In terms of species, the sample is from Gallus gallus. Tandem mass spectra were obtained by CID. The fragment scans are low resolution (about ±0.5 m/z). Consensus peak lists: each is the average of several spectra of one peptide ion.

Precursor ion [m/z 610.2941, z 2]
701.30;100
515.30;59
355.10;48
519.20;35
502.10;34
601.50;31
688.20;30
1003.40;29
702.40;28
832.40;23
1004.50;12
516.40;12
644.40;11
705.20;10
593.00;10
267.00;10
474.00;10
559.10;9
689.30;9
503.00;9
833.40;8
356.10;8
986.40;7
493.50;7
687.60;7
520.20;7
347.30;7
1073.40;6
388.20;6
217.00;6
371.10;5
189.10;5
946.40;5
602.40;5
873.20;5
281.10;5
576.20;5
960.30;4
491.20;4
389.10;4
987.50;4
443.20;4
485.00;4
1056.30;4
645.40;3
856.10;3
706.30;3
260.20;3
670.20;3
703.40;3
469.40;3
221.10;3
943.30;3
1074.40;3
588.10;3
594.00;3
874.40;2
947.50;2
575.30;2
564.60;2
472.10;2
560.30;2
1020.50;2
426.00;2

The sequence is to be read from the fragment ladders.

The uncharged mass of the precursor at m/z 610.2941 (2+) is 1218.574 Da.

Take water plus a proton (19.018) as the start and read the y series from the C-terminus:
y2 260.20: +241.18 = a gap (could be K/Q + L/I, in either order)
y3 347.30: +87.10 = S
y5 515.30: +168.00 = a gap (could be A + P, in either order)
y6 644.40: +129.10 = E
y7 701.30: +56.90 = G
y8 832.40: +131.10 = M
y9 946.40: +114.00 = N
y10 1003.40: +57.00 = G
Delta mass, final y ion to intact peptide (MH+): 216.18 = a gap (could be C + L/I, or D + T, or E + S, in either order)

b series, read from the N-terminus, starting from a proton (1.007):
b2 217.00: +215.99 = a gap (could be C + L/I, or D + T, or E + S, in either order)
b4 388.20: +171.20 = a gap (could be G + N, in either order)
b5 519.20: +131.00 = M
b6 576.20: +57.00 = G
b7 705.20: +129.00 = E
b9 873.20: +168.00 = a gap (could be A + P, in either order)
b10 960.30: +87.10 = S
b11 1073.40: +113.10 = L/I
Remainder from the last b ion to MH+ minus water: 128.17 = K/Q

Sequence with mass gaps: <215.99>GNMGE<168.00>SL(K/Q). L stands for leucine or isoleucine, which have the same mass.

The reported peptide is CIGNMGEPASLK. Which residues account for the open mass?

215.99: CI, 216.093 by calculation
168.00: PA, 168.090 by calculation
The whole peptide comes to 1218.574 Da, against 1218.574 measured.

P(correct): 99%
Fragment annotation: 701.30 = y7 | 515.30 = y5 | 519.20 = b5 | 502.10 = b5-NH3 or y10^2 | 601.50 = precursor-H2O^2 | 688.20 = b7-NH3 | 1003.40 = y10 | 702.40 = y7+i | 832.40 = y8 | 1004.50 = y10+i | 516.40 = y5+i | 644.40 = y6 | 705.20 = b7 | 474.00 = y9^2 | 559.10 = b6-NH3 or y11^2 | 689.30 = b7-NH3+i | 833.40 = y8+i | 986.40 = y10-NH3 | 520.20 = b5+i | 347.30 = y3 | 1073.40 = b11 | 388.20 = b4 | 217.00 = b2 | 371.10 = b4-NH3 | 189.10 = a2 | 946.40 = y9 | 873.20 = b9 | 576.20 = b6 | 960.30 = b10 | 491.20 = a5 | 987.50 = y10-NH3+i | 645.40 = y6+i | 706.30 = b7+i | 260.20 = y2 | 943.30 = b10-NH3 | 1074.40 = b11+i | 947.50 = y9+i